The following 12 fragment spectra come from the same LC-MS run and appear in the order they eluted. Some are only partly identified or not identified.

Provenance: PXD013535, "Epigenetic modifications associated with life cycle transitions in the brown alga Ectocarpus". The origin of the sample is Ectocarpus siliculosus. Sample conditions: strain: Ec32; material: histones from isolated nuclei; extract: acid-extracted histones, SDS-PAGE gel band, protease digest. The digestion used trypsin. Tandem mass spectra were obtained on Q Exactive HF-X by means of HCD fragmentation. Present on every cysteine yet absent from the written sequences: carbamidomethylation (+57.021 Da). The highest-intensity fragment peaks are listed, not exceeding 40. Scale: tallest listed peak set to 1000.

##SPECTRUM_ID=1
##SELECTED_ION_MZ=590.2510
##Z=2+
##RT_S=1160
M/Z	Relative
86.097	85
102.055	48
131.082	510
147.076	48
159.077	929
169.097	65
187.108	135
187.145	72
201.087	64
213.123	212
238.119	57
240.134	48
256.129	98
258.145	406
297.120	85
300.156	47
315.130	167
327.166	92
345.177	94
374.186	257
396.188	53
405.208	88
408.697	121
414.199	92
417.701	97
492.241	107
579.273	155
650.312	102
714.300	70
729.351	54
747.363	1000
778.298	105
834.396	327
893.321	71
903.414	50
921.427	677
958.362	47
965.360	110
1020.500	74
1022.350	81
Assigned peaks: 86.097 is imm(L/I) | 102.055 is imm(E) | 187.145 is a2+ | 965.360 is y9+
What it could be:
  LTGDDCEGNAK (0.60)
Precursor neutral mass: 1178.487 Da
Likely interfering peptide: SAVSSPASSGGGSK, 2+, precursor 589.79. Ions: 159.077 is b2+ | 258.145 is b3+ | 345.177 is b4+ | 405.208 is y5+ | 492.241 is y6+ | 579.273 is y7+ | 650.312 is y8+ | 747.363 is y9+ | 834.396 is y10+ | 921.427 is y11+ | 1020.500 is y12+

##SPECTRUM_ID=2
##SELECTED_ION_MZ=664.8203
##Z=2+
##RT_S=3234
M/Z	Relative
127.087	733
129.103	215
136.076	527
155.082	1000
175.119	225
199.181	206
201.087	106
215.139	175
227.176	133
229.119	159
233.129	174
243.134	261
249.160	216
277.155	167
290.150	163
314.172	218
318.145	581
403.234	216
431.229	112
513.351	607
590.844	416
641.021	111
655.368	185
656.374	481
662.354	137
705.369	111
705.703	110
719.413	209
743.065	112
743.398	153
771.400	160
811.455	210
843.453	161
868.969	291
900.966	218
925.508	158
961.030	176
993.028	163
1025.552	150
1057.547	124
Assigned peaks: 175.119 is y1+ | 229.119 is b2+ | 656.374 is y6+ | 771.400 is y7+
What it could be:
  LDDDVDPEAIAR (0.90)
Molecular formula: C55H89N15O23
Source protein: Uncharacterized protein (Esi_0010_0010, D8LBW0)
Residues: 410-421
Precursor neutral mass: 1327.626 Da

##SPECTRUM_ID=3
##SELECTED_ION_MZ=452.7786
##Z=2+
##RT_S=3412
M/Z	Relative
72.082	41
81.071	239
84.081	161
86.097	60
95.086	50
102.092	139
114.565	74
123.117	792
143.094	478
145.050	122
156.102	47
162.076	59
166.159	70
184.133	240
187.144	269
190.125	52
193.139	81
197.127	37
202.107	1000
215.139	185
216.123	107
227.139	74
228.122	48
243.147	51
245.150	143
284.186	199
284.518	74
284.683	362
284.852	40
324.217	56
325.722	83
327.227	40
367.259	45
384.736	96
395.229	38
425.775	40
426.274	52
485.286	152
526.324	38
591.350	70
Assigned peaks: 72.082 is imm(V) | 84.081 is imm(K-NH3) | 86.097 is imm(L/I) | 187.144 is a2+ | 197.127 is b2-H2O+ | 215.139 is b2+ | 395.229 is y3+ | 591.350 is y5+
What it could be:
  TLVPVFTK (0.90)
Molecular formula: C44H73N9O11
Source protein: Uncharacterized protein (Esi_0144_0067, D7FKJ3)
Residues: 165-172
Precursor neutral mass: 903.543 Da

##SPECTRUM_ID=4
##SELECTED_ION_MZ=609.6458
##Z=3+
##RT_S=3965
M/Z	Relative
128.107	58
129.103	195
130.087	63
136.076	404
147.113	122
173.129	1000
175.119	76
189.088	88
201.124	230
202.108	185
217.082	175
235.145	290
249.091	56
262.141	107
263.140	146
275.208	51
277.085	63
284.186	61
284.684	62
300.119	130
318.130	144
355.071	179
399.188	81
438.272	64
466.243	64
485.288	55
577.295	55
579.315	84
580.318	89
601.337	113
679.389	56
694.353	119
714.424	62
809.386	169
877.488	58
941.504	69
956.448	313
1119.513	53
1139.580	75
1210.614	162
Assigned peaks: 129.103 is y1-H2O+ | 130.087 is y1-NH3+ | 136.076 is imm(Y) | 147.113 is y1+ | 173.129 is a2+ | 189.088 is int. SE-CO | 201.124 is b2+ | 217.082 is int. SE | 275.208 is y2+ | 300.119 is int. SET-H2O | 318.130 is int. SET | 399.188 is b4-H2O+ | 438.272 is y3+ | 601.337 is y4+ | 714.424 is y5+ | 877.488 is y6+ | 1139.580 is y8+ | 1210.614 is y9+
What it could be:
  TVSETVADFYIYYKK (0.99)
Molecular formula: C87H127N17O26
Source protein: Uncharacterized protein (Esi_0000_0006, D8LAS7)
Residues: 107-121
Precursor neutral mass: 1825.916 Da

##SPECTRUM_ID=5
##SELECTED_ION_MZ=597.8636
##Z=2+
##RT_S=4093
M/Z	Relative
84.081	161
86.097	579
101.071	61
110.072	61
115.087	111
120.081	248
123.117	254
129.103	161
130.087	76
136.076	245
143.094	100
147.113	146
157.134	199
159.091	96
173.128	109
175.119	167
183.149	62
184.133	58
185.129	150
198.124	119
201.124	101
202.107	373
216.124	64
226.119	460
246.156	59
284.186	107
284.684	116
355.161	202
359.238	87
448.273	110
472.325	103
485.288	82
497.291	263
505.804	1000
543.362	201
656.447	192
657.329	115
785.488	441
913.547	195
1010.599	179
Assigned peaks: 86.097 is imm(L/I) | 101.071 is imm(Q) | 157.134 is a2+ | 175.119 is y1+ | 185.129 is b2+ | 198.124 is int. PQ-CO | 226.119 is int. PQ | 246.156 is y2+ | 355.161 is int. PQE | 359.238 is y3+ | 448.273 is y8-H2O++ | 472.325 is y4+ | 497.291 is y9-NH3++ | 505.804 is y9++ | 543.362 is y5+ | 656.447 is y6+ | 785.488 is y7+ | 913.547 is y8+ | 1010.599 is y9+
What it could be:
  IAPQELALLAR (0.99)
Molecular formula: C54H95N15O15
Source protein: Phospholipase A-2-activating protein (Esi_0088_0027, D7G8A6)
Residues: 586-596
Precursor neutral mass: 1193.713 Da

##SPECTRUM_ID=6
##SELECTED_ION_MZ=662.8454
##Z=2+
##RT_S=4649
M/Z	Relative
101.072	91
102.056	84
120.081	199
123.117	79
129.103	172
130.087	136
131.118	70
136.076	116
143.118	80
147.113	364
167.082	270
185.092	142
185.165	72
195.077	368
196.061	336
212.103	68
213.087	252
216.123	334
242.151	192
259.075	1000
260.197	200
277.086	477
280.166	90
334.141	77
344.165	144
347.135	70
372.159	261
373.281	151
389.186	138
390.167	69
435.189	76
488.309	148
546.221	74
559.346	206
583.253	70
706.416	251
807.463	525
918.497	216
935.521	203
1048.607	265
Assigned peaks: 101.072 is imm(Q) | 102.056 is a1+ | 120.081 is imm(F) | 129.103 is y1-H2O+ | 130.087 is y1-NH3+ | 147.113 is y1+ | 213.087 is b2-CH4SO+ | 242.151 is int. LQ | 259.075 is b2-H2O+ | 260.197 is y2+ | 277.086 is b2+ | 334.141 is int. FAD | 372.159 is b3-H2O+ | 373.281 is y3+ | 389.186 is int. M[Oxidation]LQ | 390.167 is b3+ | 435.189 is int. TFAD | 488.309 is y4+ | 559.346 is y5+ | 706.416 is y6+ | 807.463 is y7+ | 918.497 is y8-NH3+ | 935.521 is y8+ | 1048.607 is y9+
What it could be:
  EM[Oxidation]LQTFADLLK (0.99)
Molecular formula: C59H97N13O19S
Source protein: cytochrome-c oxidase (cox2, E6ZES9)
Residues: 1089-1099
Precursor neutral mass: 1323.676 Da

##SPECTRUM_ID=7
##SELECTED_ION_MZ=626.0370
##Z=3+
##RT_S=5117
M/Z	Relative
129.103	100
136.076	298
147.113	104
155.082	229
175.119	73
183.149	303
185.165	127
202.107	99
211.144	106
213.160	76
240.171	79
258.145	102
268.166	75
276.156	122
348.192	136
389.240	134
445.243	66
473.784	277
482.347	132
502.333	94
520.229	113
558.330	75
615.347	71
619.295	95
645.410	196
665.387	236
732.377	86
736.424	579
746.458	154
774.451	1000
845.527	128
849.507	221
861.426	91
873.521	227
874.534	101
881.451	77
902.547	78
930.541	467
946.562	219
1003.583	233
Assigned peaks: 129.103 is y1-H2O+ | 136.076 is imm(Y) | 147.113 is y1+ | 155.082 is int. GP | 183.149 is int. PI-CO | 185.165 is int. VL-CO | 211.144 is int. PI | 213.160 is int. VL | 258.145 is y2-H2O+ | 268.166 is int. GPI | 276.156 is y2+ | 348.192 is int. IAY | 389.240 is y3+ | 445.243 is int. PIAY | 473.784 is y8++ | 482.347 is b4+ | 558.330 is int. PIAYL | 645.410 is b5+ | 665.387 is y5+ | 736.424 is y6+ | 746.458 is a6+ | 774.451 is b6+ | 845.527 is a7+ | 849.507 is y7+ | 873.521 is b7+ | 902.547 is a8+ | 930.541 is b8+ | 946.562 is y8+ | 1003.583 is y9+
What it could be:
  LRVLYEVGPIAYLIEK (0.99)
Molecular formula: C90H146N20O23
Source protein: Sedoheptulose-bisphosphatase (SBP, D7FKR0)
Residues: 315-330
Precursor neutral mass: 1875.089 Da

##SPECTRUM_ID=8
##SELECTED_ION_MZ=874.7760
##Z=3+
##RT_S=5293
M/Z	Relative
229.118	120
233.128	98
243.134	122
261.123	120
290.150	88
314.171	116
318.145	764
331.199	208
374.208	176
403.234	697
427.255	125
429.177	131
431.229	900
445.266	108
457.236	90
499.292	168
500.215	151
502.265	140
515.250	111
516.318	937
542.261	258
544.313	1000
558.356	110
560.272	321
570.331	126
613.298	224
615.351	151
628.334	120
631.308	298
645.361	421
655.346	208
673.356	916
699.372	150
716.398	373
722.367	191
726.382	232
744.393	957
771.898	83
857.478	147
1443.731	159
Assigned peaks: 229.118 is b2+ | 314.171 is y3-NH3+ | 331.199 is y3+ | 457.236 is b4+ | 722.367 is y14++ | 771.898 is y15++ | 1443.731 is y14+
What it could be:
  IDIDFSEFIVPGAAVM[Oxidation]REEGVPSK (0.60)
Precursor neutral mass: 2621.306 Da

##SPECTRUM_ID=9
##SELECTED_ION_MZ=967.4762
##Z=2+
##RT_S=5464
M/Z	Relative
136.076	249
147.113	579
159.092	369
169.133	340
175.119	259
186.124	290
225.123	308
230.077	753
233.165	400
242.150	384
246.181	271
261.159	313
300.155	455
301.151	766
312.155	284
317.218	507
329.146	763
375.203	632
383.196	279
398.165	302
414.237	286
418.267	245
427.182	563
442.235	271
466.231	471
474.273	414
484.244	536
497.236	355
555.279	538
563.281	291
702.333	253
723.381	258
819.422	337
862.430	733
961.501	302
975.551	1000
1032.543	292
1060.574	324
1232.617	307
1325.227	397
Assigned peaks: 147.113 is y1+ | 159.092 is imm(W) | 225.123 is b2-H2O+ | 300.155 is b3+ | 383.196 is b4-H2O+ | 484.244 is b5-H2O+ | 555.279 is b6-H2O+ | 563.281 is y4+ | 702.333 is b7+ | 862.430 is y7+ | 961.501 is y8+ | 1032.543 is y9+ | 1232.617 is y11+
What it could be:
  [Acetyl]-TVGTTAEAEAVGLEEWTK (0.90)
Molecular formula: C84H132N20O32
Source protein: 4-hydroxy-3-methylbut-2-en-1-yl diphosphate synthase (ferredoxin), chloroplastic (HDS, D7FRY5)
Residues: 2-19
Precursor neutral mass: 1932.938 Da

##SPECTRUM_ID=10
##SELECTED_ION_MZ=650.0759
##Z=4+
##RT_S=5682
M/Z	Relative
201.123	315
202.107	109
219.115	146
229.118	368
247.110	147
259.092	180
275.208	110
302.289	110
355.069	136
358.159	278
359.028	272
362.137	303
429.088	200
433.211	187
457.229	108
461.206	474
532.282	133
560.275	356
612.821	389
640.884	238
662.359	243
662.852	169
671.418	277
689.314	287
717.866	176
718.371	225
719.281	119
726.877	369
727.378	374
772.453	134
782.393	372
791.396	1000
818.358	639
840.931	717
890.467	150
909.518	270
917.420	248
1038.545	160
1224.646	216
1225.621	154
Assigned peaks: 201.123 is int. VE-CO | 219.115 is a2+ | 229.118 is int. VE | 247.110 is b2+ | 259.092 is int. EE | 275.208 is y2+ | 358.159 is int. VEE | 362.137 is b3+ | 433.211 is a4+ | 457.229 is int. VVEE | 461.206 is b4+ | 532.282 is a5+ | 560.275 is b5+ | 612.821 is y10++ | 662.359 is y11++ | 689.314 is b6+ | 717.866 is y12-H2O++ | 718.371 is y12-NH3++ | 726.877 is y12++ | 727.378 is y12++ iso1 | 772.453 is y7+ | 782.393 is y13-H2O++ | 791.396 is y13++ | 818.358 is b7+ | 840.931 is y14++ | 890.467 is y15++ | 909.518 is y8+ | 917.420 is b8+ | 1038.545 is y9+ | 1224.646 is y10+ | 1225.621 is y21++
What it could be:
  M[Oxidation]VDVVEEVVEEVWEHTPEGLKK (0.99)
Molecular formula: C115H181N27O39S
Source protein: Metacaspase (Esi_0394_0017, D7G061)
Residues: 1791-1812
Precursor neutral mass: 2596.274 Da

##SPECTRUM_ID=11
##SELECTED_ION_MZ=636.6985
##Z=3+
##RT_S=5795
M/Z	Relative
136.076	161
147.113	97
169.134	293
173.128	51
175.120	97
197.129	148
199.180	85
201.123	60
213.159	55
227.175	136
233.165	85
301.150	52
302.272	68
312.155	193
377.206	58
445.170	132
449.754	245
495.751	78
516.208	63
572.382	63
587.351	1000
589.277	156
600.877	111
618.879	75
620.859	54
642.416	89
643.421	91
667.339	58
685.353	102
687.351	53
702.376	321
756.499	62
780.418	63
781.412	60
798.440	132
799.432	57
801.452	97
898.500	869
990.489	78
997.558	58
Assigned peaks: 169.134 is int. VP-CO | 175.120 is y1+ | 197.129 is int. VP | 199.180 is int. LL-CO | 213.159 is int. VL | 227.175 is int. LL | 301.150 is int. VNS | 312.155 is int. PVD | 449.754 is y8++ | 587.351 is y5+ | 667.339 is b7-H2O+ | 685.353 is b7+ | 702.376 is y6+ | 780.418 is b8-H2O+ | 781.412 is b8-NH3+ | 798.440 is b8+ | 801.452 is y7+ | 898.500 is y8+ | 997.558 is y9+
What it could be:
  GDVNSVLLLVPVDPITTR (0.90)
Molecular formula: C85H146N22O27
Source protein: START domain-containing protein (Esi_0006_0149, D8LQJ8)
Residues: 181-198
Precursor neutral mass: 1907.074 Da

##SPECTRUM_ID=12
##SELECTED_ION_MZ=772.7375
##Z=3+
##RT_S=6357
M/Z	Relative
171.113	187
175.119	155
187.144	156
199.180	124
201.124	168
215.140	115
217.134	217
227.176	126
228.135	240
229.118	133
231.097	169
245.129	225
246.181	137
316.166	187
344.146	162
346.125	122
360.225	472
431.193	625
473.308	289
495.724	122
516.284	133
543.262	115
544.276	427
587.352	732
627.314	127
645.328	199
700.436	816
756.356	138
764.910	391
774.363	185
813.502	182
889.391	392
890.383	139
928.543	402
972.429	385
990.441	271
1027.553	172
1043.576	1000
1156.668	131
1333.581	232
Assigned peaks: 171.113 is b2+ | 246.181 is y2+ | 316.166 is int. PFA | 344.146 is int. IDD | 346.125 is int. TED | 360.225 is y3+ | 431.193 is int. PFAD | 473.308 is y4+ | 544.276 is int. PFADI | 587.352 is y5+ | 645.328 is int. PFADIT | 700.436 is y6+ | 928.543 is y8+ | 1043.576 is y9+ | 1156.668 is y10+
What it could be:
  AVPFADITEDTIDDLLNINVK (0.90)
Molecular formula: C103H166N24O36
Source protein: Short-chain dehydrogenase/reductase SDR (Esi_0060_0069, D8LQS3)
Residues: 95-115
Precursor neutral mass: 2315.191 Da